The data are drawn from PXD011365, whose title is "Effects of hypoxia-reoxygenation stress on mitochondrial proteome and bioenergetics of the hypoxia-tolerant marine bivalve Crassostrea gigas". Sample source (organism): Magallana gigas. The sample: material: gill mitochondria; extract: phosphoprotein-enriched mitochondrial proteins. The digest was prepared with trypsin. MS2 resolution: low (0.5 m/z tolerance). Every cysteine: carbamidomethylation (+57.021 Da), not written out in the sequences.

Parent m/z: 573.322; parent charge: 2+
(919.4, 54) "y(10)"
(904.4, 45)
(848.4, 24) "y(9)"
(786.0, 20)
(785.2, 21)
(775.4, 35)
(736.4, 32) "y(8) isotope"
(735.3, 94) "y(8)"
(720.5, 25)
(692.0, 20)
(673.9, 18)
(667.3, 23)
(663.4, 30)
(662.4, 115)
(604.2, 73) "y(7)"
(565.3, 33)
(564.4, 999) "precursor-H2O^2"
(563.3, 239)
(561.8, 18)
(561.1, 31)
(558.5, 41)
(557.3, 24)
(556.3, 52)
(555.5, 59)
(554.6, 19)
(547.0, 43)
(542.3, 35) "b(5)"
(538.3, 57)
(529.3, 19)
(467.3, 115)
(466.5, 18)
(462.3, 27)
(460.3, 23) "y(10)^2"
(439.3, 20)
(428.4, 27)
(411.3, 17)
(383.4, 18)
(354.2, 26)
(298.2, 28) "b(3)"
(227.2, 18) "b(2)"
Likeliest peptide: LLAIMGQSGAGK
Match probability: 0.80
Also possible: QLELVTSEVK (0.10)
The fragments do not clearly separate these candidates.